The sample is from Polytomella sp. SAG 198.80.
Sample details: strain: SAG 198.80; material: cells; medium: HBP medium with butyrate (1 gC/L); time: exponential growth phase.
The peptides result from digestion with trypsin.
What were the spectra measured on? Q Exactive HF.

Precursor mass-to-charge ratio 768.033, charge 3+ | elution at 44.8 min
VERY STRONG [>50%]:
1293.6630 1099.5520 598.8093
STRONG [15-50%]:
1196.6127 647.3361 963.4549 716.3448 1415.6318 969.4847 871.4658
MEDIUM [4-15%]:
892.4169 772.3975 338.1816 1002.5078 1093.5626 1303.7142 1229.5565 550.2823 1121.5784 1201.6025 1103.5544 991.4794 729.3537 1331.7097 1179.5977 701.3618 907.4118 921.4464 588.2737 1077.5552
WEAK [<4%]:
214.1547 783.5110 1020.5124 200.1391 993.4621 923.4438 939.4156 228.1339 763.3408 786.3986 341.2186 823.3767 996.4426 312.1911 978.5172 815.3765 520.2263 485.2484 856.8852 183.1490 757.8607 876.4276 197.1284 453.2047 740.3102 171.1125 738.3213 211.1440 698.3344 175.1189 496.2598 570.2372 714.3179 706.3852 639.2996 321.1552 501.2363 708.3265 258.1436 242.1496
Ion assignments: no ion series assigned
Rank 1: none found
Precursor neutral mass: 2301.077 Da